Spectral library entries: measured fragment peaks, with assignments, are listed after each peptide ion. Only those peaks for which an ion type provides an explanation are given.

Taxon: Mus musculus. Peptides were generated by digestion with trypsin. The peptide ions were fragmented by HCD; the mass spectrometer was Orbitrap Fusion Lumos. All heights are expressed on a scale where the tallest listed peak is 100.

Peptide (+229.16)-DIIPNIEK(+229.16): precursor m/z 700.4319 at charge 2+
212.103	6	internal-PN
230.170	33	cleaved tag
325.187	4	internal-IPN
345.197	48	b1
376.276	26	y1
415.253	2	y5(2+)
430.286	24	a2
454.230	3	internal-PNIE
458.281	62	b2
487.308	2	y2-H2O
505.318	19	y2
543.370	12	a3
571.365	46	b3
618.402	14	y3
668.419	2	b4
691.918	3	p-NH3(2+)
715.418	2	y4-NH3
732.445	7	y4
782.460	6	b5
811.487	2	y5-H2O
812.472	2	y5-NH3
829.498	100	y5
867.549	2	a6
895.547	5	b6
942.581	12	y6
1024.587	5	b7
1055.665	6	y7
Estimated probability: 0.99

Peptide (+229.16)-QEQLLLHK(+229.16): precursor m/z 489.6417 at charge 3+
230.170	42	cleaved tag
251.150	3	internal-LH
257.171	37	y2(2+)
313.713	4	y3(2+)
330.234	3	a1
358.229	12	b1
376.276	91	y1
459.277	3	a2
487.272	31	b2
495.324	3	y2-H2O
513.335	64	y2
587.336	11	a3
615.330	100	b3
626.419	27	y3
700.419	17	a4
711.388	2	b4-NH3
728.414	73	b4
739.503	7	y4
813.503	7	a5
841.498	34	b5
954.582	8	b6
Estimated probability: 0.99